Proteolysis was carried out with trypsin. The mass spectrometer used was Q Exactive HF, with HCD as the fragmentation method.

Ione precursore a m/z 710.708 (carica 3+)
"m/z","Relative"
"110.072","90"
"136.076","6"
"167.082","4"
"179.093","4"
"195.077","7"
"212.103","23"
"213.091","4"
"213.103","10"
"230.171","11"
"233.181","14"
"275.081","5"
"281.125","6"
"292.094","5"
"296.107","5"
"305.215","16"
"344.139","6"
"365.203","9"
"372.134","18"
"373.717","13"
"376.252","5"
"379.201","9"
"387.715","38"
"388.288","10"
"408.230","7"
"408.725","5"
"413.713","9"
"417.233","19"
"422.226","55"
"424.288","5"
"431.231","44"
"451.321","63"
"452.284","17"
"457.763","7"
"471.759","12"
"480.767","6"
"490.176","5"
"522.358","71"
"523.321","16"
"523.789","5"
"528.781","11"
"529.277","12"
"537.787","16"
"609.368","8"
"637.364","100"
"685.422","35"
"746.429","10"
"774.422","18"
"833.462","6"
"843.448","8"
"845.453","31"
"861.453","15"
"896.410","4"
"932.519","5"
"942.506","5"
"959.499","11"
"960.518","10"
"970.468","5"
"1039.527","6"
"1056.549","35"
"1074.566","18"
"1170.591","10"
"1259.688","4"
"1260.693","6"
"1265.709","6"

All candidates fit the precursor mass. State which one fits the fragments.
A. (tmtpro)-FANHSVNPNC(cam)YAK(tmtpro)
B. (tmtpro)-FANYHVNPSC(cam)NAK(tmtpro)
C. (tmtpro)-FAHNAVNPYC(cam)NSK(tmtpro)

A fits best. Looking at matched b and y ions, we get 19 for A, 5 for B and 6 for C.

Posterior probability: 99%
Fragment assignments: y1 at 451.32; y2 at 522.36; y3 at 685.42; y4 at 845.45; y5 at 959.50; y6 at 1056.55; y6^2 at 528.78; y7 at 1170.59; b1 at 452.28; b2 at 523.32; b3 at 637.36; b4 at 774.42; b4^2 at 387.72; b5 at 861.45; b5^2 at 431.23; b6 at 960.52; b6^2 at 480.77; b7 at 1074.57; b7^2 at 537.79; y6-NH3 at 1039.53; b4-NH3^2 at 379.20; b5-H2O at 843.45; b5-H2O^2 at 422.23; b6-H2O at 942.51; b6-H2O^2 at 471.76; b7-NH3^2 at 529.28; a1 at 424.29; a3 at 609.37; a4 at 746.43; a5 at 833.46; internal NP at 212.10; internal NC(cam) at 275.08; internal PNC(cam) at 372.13; H immonium at 110.07; Y immonium at 136.08; whole tag at 305.22